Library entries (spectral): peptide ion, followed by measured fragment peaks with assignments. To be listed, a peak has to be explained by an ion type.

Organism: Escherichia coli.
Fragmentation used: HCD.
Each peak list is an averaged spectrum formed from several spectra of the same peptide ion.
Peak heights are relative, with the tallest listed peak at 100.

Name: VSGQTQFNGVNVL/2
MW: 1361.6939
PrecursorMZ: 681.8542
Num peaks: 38
120.081 65 imm(F)
129.102 55 int GV-CO
132.102 40 y1
145.061 17 int SG
157.097 25 int GV
159.113 55 a2
169.098 53 b2-H2O
172.072 15 int NG
186.088 33 int GQ
187.108 100 b2
226.119 42 b3-H2O
231.171 84 y2
262.119 16 int FN
273.120 50 int SGQ
287.136 17 int GQT
319.140 25 int FNG
370.208 27 int GVNV
372.189 54 b4
374.170 22 int SGQT
385.183 26 int NGVN
418.208 20 int FNGV
455.224 28 b5-H2O
473.236 28 b5
583.284 32 b6-H2O
584.273 29 b6-NH3
601.294 53 b6
730.353 26 b7-H2O
748.361 29 b7
844.398 17 b8-H2O
845.384 22 b8-NH3
862.401 27 b8
901.415 34 b9-H2O
902.405 48 b9-NH3
919.430 83 b9
1001.476 29 b10-NH3
1018.496 29 b10
1115.517 29 b11-NH3
1132.539 35 b11
Confidence: 99%

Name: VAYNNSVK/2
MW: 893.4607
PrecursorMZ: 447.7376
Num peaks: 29
129.102 37 y1-H2O
130.087 15 y1-NH3
136.076 75 imm(Y)
143.118 100 a2
147.113 25 y1
171.113 40 b2
184.072 4 int NS-H2O
202.082 6 int NS
229.093 13 int NN
246.182 10 y2
278.113 25 int YN
283.140 10 int NSV-H2O
298.115 17 int NNS-H2O
301.152 5 int NSV
316.126 8 int NNS
333.213 21 y3
392.157 8 int YNN
430.231 9 y4-NH3
463.193 3 int AYNN
479.189 11 int YNNS
544.278 10 y5-NH3
561.302 41 y5
632.272 3 b6-NH3
706.352 4 y6-H2O
707.340 11 y6-NH3
724.362 89 y6
777.390 3 y7-H2O
778.378 9 y7-NH3
795.400 79 y7
Confidence: 99%